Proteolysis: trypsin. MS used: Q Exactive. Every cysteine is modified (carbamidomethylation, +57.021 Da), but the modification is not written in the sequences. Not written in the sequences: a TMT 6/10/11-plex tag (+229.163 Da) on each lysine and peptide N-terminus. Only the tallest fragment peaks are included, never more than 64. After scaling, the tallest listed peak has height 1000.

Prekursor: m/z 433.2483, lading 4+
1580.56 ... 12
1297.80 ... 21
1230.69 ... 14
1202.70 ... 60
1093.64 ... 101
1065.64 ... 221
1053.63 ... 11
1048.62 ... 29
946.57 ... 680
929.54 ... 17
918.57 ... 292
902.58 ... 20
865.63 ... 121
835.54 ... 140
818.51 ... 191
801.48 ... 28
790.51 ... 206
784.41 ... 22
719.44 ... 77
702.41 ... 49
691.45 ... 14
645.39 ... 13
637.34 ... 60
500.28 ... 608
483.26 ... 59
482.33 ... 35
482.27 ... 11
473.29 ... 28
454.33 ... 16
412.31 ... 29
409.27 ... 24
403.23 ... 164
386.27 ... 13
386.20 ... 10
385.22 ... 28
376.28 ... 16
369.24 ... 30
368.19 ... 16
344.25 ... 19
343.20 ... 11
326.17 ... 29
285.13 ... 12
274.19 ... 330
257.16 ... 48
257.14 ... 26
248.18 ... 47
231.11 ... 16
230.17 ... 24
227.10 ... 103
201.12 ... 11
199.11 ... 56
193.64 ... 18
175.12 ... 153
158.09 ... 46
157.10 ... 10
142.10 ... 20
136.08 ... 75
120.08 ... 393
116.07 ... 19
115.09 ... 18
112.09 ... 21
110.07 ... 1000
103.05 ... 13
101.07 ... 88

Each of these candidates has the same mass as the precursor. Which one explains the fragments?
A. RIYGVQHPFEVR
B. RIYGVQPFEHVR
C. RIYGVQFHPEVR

C, i.e. RIYGVQFHPEVR. Per candidate, the matched b and y ions number 9 for A, 8 for B and 13 for C.

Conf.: 0.99
Marked peaks: 175.12 -> y1, 274.19 -> y2, 403.23 -> y3, 500.28 -> y4, 637.34 -> y5, 784.41 -> y6, 386.27 -> b1, 193.64 -> b1++, 719.44 -> b4, 818.51 -> b5, 946.57 -> b6, 1093.64 -> b7, 1230.69 -> b8, 158.09 -> y1-NH3, 257.16 -> y2-NH3, 385.22 -> y3-H2O, 386.20 -> y3-NH3, 482.27 -> y4-H2O, 483.26 -> y4-NH3, 482.33 -> b2-NH3, 645.39 -> b3-NH3, 702.41 -> b4-NH3, 801.48 -> b5-NH3, 929.54 -> b6-NH3, 691.45 -> a4, 790.51 -> a5, 918.57 -> a6, 1065.64 -> a7, 1202.70 -> a8, 157.10 -> int(GV), 199.11 -> int(PE-CO), 227.10 -> int(PE), 257.14 -> int(FH-CO), 285.13 -> int(FH), 326.17 -> int(PEV), 101.07 -> imm. Q, 110.07 -> imm. H, 112.09 -> imm. R-NH3, 120.08 -> imm. F, 136.08 -> imm. Y, 230.17 -> cleaved tag